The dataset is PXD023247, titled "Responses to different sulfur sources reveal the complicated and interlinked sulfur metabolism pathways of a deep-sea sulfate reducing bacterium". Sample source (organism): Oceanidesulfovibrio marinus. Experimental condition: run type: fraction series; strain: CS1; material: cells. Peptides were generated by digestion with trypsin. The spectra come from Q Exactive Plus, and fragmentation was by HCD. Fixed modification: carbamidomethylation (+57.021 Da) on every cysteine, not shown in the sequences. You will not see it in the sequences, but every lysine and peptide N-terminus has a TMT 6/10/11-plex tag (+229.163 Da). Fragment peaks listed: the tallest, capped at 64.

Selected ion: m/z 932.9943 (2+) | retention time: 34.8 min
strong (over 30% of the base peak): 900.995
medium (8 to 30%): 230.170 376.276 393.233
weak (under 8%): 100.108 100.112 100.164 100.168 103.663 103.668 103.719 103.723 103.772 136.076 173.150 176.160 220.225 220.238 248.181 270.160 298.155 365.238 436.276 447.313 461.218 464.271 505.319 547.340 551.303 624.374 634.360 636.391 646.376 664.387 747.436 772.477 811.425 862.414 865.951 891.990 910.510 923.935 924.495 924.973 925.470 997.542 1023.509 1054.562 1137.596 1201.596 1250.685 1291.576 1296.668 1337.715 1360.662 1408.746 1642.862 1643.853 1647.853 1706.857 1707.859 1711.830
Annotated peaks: y1 +K = 376.276; y2 +E = 505.319; y3 +E = 634.360; y5 +YI = 910.510; y6 +S = 997.542; y7 +G = 1054.562; y8 +M[Oxidation] = 1201.596; b1 +Y = 393.233; b2 +A = 464.271; b3 +S = 551.303; b4 +L = 664.387; b5 +M[Oxidation] = 811.425; b10 = 1360.662; y8-CH4SO = 1137.596; y9-CH4SO = 1250.685; y9-H2O = 1296.668; y10-CH4SO = 1337.715; y11-CH4SO = 1408.746; b4-H2O = 646.376; a1 = 365.238; a2 = 436.276; a4 = 636.391; precursor-CH4SO(2+) = 900.995; Y immonium = 136.076; tag ion = 230.170
Potential peptides:
1. YASLM[Oxidation]GSYIEEK (very high)
Bonds covered: 10 of 11
Source protein: Large ribosomal subunit protein uL10 (rplJ, A0ABX6NLF8)
Observed mass: 1863.974 Da
Order not shown by the fragments: Y8-I9